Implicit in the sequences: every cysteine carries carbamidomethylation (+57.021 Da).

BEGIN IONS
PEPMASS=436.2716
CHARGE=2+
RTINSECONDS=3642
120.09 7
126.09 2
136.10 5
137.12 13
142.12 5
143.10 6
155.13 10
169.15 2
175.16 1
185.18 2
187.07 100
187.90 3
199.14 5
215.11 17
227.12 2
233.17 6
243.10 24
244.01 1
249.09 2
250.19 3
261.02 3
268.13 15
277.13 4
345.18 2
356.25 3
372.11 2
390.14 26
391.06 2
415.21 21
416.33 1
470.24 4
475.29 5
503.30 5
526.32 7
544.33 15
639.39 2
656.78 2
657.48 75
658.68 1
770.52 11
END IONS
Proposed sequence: TLLEFLK[Label:13C(6)15N(2)] (confidence 0.99)
Modifications: a heavy SILAC label on K7 | Share of listed intensity explained: 70% | Bond coverage: 6 of 6 | Protein: Translation initiation factor eIF2B subunit alpha (EIF2B1, Q14232) | Protein positions: 29-35 | Protein's organism: Homo sapiens | Neutral mass: 870.529 Da
Peak labels: 120.09 is immonium F, 137.12 is y1-18, 155.13 is y1, 187.07 is a2, 215.11 is b2, 250.19 is y2-18, 268.13 is y2, 415.21 is y3, 416.33 is y3 13C, 526.32 is y4-18, 544.33 is y4, 639.39 is y5-18, 657.48 is y5, 770.52 is y6

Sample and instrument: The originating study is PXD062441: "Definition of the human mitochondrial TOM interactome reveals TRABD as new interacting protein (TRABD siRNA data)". organism=Homo sapiens. Sample details: strain: HEK293 Flp-In T-REx; material: whole cell lysate; medium: SILAC DMEM high glucose with 10% dialyzed FBS; time: 72 h after siRNA transfection; silac mix: TRABD siRNA versus non-targeting siRNA. Protease: trypsin. Instrument: Orbitrap Ascend, HCD. Low-resolution MS/MS; allow 0.5 m/z on fragment masses.